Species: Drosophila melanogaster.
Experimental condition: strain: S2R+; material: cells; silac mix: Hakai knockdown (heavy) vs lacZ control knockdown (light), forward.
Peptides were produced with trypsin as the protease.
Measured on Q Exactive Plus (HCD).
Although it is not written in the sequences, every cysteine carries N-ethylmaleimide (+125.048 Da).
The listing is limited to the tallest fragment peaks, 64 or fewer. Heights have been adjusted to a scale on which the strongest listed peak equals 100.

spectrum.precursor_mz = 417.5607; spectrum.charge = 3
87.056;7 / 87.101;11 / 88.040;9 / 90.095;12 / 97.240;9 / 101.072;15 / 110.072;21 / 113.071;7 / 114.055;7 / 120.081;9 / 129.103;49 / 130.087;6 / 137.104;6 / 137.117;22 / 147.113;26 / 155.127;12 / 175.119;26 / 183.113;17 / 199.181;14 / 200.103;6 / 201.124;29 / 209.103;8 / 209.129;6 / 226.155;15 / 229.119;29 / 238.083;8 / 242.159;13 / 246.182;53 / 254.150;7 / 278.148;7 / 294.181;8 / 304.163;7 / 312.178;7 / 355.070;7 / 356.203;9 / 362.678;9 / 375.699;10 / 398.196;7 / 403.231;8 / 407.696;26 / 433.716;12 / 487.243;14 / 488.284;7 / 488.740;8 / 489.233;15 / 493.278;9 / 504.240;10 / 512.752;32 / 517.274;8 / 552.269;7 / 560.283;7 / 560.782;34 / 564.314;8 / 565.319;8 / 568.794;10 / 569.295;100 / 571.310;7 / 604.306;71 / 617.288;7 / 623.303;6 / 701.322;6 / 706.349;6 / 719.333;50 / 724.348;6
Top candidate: ILR[Label:13C(6)15N(4)]DQQMNSK[Label:13C(6)15N(2)], probability 0.99
Mods: a heavy SILAC label on R3 and a heavy SILAC label on K10; Molecular formula: C38[13C]12H89N11[15N]6O17S; Mass error: +2.8 ppm; Share of listed intensity explained: 29%; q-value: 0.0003; From protein: Protein alan shepard (shep, Q8MSV2); Taxon: Drosophila melanogaster; Residues the ladder does not order: R3-Q6
Labelled peaks: 87.056 -> imm. N | 88.040 -> imm. D | 101.072 -> imm. Q | 113.071 -> y2-NH3++ | 137.117 -> y1-H2O | 155.127 -> y1 | 199.181 -> a2 | 242.159 -> y2 | 356.203 -> y3 | 487.243 -> y4 | 504.240 -> y8-NH3++ | 512.752 -> y8++ | 560.782 -> y9-NH3++ | 569.295 -> y9++